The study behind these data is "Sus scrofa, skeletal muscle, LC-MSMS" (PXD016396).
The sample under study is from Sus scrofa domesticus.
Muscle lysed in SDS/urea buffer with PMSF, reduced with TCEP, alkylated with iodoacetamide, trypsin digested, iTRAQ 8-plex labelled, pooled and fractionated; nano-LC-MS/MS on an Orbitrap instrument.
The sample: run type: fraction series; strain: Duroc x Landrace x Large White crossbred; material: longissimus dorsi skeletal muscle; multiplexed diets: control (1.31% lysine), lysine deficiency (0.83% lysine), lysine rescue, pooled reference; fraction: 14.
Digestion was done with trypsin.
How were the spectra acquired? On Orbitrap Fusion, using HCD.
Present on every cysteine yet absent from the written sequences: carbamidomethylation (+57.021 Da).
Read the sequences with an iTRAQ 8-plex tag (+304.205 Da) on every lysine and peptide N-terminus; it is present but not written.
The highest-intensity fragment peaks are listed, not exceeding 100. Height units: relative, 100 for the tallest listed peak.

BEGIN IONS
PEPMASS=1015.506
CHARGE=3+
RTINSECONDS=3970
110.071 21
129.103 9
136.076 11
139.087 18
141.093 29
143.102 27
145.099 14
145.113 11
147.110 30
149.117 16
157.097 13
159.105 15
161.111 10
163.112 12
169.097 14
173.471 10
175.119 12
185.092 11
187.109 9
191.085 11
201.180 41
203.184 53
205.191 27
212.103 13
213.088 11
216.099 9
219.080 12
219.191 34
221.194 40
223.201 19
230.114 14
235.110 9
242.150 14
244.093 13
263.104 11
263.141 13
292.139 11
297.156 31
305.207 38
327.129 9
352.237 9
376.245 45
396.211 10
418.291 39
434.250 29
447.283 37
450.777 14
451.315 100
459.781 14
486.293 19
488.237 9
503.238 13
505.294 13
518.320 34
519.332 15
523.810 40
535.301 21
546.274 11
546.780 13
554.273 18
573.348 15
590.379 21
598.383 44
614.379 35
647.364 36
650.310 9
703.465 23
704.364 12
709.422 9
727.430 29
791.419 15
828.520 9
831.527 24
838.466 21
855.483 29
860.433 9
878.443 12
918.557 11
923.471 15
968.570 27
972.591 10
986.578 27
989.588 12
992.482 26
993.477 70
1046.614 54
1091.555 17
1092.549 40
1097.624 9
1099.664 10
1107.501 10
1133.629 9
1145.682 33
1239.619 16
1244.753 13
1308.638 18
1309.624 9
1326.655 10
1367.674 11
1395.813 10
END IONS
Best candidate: AAAEGSSN(+0.98)VFSMFDQTQIQEFK, probability 99%
Calculated monoisotopic mass: 3043.5058 Da
Intensity explained: 30%
Backbone bonds with an ion: 15 of 21
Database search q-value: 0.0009
Observed mass: 3043.496 Da
Interpreted peaks: 451.315 y1, 993.477 b8, 376.245 b1, 598.383 y2, 1092.549 b9, 447.283 b2, 647.364 b4, 518.320 b3, 727.430 y3, 855.483 y4, 968.570 y5, 838.466 y4-NH3, 1308.638 b11-H2O, 1239.619 b10, 791.419 b6, 878.443 b7, 1326.655 b11, 709.422 y3-H2O, 860.433 b7-H2O, 1309.624 b11-NH3